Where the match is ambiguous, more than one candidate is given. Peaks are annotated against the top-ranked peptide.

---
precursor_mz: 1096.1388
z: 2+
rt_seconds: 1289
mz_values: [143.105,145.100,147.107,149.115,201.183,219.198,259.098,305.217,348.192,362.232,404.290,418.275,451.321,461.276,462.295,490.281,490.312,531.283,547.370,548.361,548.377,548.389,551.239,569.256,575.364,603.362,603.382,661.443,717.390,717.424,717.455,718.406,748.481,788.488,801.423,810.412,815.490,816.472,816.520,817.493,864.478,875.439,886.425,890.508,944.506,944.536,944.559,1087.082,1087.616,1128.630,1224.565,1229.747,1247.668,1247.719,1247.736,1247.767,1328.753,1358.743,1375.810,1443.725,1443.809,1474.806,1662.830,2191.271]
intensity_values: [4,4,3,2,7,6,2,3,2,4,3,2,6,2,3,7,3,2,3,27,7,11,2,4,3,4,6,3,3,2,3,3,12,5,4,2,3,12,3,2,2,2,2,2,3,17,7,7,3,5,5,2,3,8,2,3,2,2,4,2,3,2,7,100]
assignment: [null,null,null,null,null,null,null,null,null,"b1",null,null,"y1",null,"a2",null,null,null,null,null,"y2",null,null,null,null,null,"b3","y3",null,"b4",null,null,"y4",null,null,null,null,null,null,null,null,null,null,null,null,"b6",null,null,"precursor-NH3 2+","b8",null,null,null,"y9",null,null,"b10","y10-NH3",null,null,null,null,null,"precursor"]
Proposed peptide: [iTRAQ8plex]-GQINVQPSSLDSLPK[iTRAQ8plex] (confidence 99%)
Modified residues: an iTRAQ 8-plex tag on the N-terminus and an iTRAQ 8-plex tag on K15 | Elemental formula: C82[13C]14H163N25[15N]2O30 | Share of listed intensity explained: 46% | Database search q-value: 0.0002 | Residues the ladder does not order: Q2-I3, V5-Q6, P7-S8, S9-L10

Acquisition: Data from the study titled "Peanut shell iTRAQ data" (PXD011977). Source organism: Arachis hypogaea. Sample details: run type: fraction series; material: shell; extract: high-pH reversed-phase peptide fraction; itraq channels: mixed treatment conditions. Digestion was done with trypsin. The instrument used was TripleTOF 5600.